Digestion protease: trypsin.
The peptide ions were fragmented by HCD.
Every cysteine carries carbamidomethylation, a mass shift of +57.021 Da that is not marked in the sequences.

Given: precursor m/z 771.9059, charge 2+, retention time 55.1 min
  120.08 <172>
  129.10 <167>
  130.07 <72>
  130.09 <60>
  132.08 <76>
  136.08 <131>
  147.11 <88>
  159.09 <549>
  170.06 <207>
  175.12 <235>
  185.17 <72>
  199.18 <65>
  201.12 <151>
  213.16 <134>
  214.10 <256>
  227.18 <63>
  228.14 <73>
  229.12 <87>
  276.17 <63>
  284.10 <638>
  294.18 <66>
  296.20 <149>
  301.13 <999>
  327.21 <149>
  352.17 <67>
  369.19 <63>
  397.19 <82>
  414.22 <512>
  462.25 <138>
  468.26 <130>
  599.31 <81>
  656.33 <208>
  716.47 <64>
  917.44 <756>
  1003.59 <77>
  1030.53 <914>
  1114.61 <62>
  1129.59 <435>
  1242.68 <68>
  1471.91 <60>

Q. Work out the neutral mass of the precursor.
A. Applying (m/z − 1.00728) × 2 yields 1541.797 Da.

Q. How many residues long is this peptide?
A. 12 residues.

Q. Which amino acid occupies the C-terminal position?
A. Arginine, symbol R.

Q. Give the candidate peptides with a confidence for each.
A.
#1 WNLVLFNGHWTR | firm, 99%

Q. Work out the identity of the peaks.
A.
m/z 175.12: y1+
m/z 276.17: y2+
m/z 462.25: y3+
m/z 599.31: y4+
m/z 656.33: y5+
m/z 917.44: y7+
m/z 1030.53: y8+
m/z 1129.59: y9+
m/z 1242.68: y10+
m/z 301.13: b2+
m/z 414.22: b3+
m/z 284.10: b2-NH3+
m/z 397.19: b3-NH3+
m/z 185.17: int. LV-CO
m/z 213.16: int. LV
m/z 228.14: int. NL
m/z 327.21: int. NLV
m/z 120.08: immonium F
m/z 159.09: immonium W

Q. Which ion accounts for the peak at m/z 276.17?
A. At m/z 276.17: y2+, corresponding to the last 2 residues (TR), charge 1+.